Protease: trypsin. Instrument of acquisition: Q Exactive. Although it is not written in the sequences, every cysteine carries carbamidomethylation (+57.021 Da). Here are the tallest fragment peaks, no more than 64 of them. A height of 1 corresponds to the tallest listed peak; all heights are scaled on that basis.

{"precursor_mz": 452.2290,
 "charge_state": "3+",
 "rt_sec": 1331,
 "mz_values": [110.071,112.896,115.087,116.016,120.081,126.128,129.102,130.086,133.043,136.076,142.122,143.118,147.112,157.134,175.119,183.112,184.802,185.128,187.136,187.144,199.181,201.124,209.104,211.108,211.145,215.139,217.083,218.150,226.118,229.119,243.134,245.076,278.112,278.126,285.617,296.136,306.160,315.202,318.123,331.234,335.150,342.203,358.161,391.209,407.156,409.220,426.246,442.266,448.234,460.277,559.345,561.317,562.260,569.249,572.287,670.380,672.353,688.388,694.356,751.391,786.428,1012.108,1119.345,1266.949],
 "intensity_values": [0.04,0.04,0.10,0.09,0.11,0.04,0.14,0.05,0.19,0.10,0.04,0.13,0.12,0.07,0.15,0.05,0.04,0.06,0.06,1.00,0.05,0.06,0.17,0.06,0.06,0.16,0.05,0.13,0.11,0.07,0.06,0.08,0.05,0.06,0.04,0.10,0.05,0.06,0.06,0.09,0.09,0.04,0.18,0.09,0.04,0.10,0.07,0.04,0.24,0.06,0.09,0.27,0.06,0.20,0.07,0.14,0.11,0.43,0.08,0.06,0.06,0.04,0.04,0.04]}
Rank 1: AHSLCPQLLCR
Reliability: near certain, 99%
Calculated mass: 1353.6646 Da
Bond coverage: 8 of 10
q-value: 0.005
Neutral mass: 1353.665 Da
Stretches of unproven order: A1-H2, P6-Q7
Fragment ions:
* 175.119 = y1
* 335.150 = y2
* 448.234 = y3
* 561.317 = y4
* 786.428 = y6
* 209.104 = b2
* 296.136 = b3
* 409.220 = b4
* 569.249 = b5
* 318.123 = y2-NH3
* 672.353 = y5-NH3
* 278.126 = b3-H2O
* 391.209 = b4-H2O
* 110.071 = immonium H
* 133.043 = immonium C(cam)